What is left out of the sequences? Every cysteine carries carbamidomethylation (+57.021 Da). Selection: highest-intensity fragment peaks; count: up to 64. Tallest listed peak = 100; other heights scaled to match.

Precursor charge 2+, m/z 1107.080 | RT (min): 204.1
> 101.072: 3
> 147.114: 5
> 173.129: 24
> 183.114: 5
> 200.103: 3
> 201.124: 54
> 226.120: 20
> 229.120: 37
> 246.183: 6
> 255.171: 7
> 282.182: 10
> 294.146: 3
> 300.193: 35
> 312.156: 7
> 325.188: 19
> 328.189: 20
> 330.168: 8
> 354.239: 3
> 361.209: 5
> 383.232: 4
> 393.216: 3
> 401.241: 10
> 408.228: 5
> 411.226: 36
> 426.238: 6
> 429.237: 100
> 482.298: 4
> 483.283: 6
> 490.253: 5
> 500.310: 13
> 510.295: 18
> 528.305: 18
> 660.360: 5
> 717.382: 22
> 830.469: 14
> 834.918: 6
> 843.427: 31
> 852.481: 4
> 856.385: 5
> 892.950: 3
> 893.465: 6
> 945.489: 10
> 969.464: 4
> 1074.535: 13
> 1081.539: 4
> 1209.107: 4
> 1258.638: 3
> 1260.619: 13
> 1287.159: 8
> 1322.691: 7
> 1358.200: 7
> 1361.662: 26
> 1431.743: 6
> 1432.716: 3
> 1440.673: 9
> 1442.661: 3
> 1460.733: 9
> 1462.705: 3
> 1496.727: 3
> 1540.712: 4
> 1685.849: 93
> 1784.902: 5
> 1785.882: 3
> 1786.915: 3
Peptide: TVVEVPQVTWEDIGGLEDVK
Match probability: 99%
Theoretical neutral mass: 2212.1263 Da; Protein: Transitional endoplasmic reticulum ATPase (VCP, P55072); Taxon: Homo sapiens; Order not fixed by the main ion series: T1-V2, P6-Q7, G15-L16
Fragment matches:
- imm(Q), 101.072
- y1, 147.114
- a2, 173.129
- b2-18, 183.114
- b2, 201.124
- int PQ, 226.120
- int VE, 229.120
- y2, 246.183
- b3-18, 282.182
- b3, 300.193
- int VPQ, 325.188
- int VVE, 328.189
- y3, 361.209
- a4, 401.241
- b4-18, 411.226
- int PQVT, 426.238
- b4, 429.237
- y4, 490.253
- a5, 500.310
- b5-18, 510.295
- b5, 528.305
- y6, 660.360
- y7, 717.382
- y8, 830.469
- y15-17^2, 834.918
- y15^2, 843.427
- b8, 852.481
- y9, 945.489
- y10, 1074.535
- y11, 1260.619
- y12, 1361.662
- y13, 1460.733
- y15, 1685.849
- y16, 1784.902

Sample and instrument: The sample was sourced from Homo sapiens. Recorded for this sample: method: Q Exactive, LC-MS/MS. The fragments were produced by HCD.